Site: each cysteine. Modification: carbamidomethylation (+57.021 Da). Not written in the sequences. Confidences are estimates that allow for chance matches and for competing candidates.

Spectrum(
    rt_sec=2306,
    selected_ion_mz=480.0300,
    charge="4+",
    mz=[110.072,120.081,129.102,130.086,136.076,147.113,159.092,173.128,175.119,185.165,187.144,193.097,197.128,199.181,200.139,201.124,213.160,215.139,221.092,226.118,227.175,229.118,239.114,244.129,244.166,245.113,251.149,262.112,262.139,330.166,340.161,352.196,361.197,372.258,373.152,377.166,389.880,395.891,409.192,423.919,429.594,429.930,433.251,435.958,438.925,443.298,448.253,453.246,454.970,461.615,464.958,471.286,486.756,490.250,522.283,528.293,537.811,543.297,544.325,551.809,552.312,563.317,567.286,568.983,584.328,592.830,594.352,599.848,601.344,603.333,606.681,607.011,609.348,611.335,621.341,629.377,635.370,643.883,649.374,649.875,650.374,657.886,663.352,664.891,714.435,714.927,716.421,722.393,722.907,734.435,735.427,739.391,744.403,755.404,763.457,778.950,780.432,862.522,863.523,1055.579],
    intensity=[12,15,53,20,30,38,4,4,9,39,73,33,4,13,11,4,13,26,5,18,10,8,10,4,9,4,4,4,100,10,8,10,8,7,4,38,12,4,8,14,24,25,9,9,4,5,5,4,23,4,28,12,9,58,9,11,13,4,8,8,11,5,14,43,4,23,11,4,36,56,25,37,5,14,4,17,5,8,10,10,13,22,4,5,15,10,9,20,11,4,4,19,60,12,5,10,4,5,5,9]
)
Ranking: {"VLHRDLKPQNLLIDDK": 0.99}
Error: +3.4 ppm; Bond coverage: 12 of 15; Protein match: Cyclin-dependent kinase 1 (CDK1, P06493); Residues the ladder does not order: H3-D5, P8-Q9
What each peak is:
  110.072 imm H
  129.102 y1-H2O
  130.086 y1-NH3
  147.113 y1
  185.165 a2
  213.160 b2
  244.129 y2-H2O
  245.113 y2-NH3
  262.139 y2
  340.161 int(PQN)
  377.166 y3
  409.192 int(HRD)
  438.925 b11³⁺
  453.246 int(PQNL)
  471.286 b8-H2O²⁺
  490.250 y4
  528.293 y9²⁺
  544.325 b9²⁺
  568.983 y14³⁺
  592.830 b10-NH3²⁺
  601.344 b10²⁺
  603.333 y5
  606.681 y15³⁺
  607.011 y15³⁺ M+1
  621.341 b5
  649.374 b11-NH3²⁺
  649.875 b11-NH3²⁺ M+1
  650.374 b11-NH3²⁺ M+2
  657.886 b11²⁺
  714.435 b12²⁺
  716.421 y6
  734.435 b6
  862.522 b7
  863.523 b7 M+1
  1055.579 y9

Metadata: Sample from Homo sapiens. Proteins were proteolysed with trypsin. The fragments were produced by HCD.